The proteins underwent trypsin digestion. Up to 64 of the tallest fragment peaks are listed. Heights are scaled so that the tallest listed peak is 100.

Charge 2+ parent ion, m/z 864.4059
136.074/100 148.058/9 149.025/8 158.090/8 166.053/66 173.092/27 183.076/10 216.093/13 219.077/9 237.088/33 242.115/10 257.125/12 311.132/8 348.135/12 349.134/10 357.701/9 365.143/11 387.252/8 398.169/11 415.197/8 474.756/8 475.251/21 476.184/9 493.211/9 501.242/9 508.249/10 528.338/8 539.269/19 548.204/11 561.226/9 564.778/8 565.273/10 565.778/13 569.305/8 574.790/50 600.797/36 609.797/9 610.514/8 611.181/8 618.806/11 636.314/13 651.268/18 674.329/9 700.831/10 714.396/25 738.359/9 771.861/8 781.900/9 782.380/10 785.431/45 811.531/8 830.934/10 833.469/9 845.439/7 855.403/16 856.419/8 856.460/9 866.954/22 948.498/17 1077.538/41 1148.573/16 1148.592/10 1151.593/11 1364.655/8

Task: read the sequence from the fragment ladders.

Taking the precursor at m/z 864.4059 with its charge of 2+, we get a neutral mass of 1726.797 Da.

Starting from water plus a proton (19.018), the y series reads from the C-terminus:
y1 166.053: +147.035 = M(+15.99)
y2 237.088: +71.035 = A
y3 365.143: +128.055 = Q
y4 493.211: +128.068 = Q
y6 651.268: +158.057 = a gap that fits A + S, or G + T (order open)
Spacing between the final y ion and MH+: 1076.54 = a stretch of undetermined residues

Take a proton (1.007) as the start and read the b series from the N-terminus:
b 528.338: +527.331 = a stretch of undetermined residues
b 714.396: +186.058 = a gap that fits A + D, or E + G (order open)
b 785.431: +71.035 = A
b 948.498: +163.067 = Y
b 1077.538: +129.040 = E
b 1148.573: +71.035 = A

Across the two ladders, b 1148.573 to the complement of y 493.211: 87.03 = S

From these steps alone: {527.331}{186.058}AYEASQQAM(+15.99).

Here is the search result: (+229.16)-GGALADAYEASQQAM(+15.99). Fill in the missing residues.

Gap 527.331 -> (+229.16)-GGAL (527.327)
Gap 186.058 -> AD (186.064)
Total: 1726.804 Da calculated, 1726.797 Da from the precursor.

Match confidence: 99%
Ion assignments: 136.074 imm. Y, 166.053 y1, 785.431 b7, 1077.538 b9, 237.088 y2, 173.092 y2-CH4SO, 714.396 b6, 651.268 y6, 948.498 b8, 1148.573 b10, 855.403 precursor-H2O++, 257.125 int QQ, 365.143 y3, 476.184 y4-NH3, 493.211 y4, 219.077 y2-H2O, 528.338 b4, 387.252 a3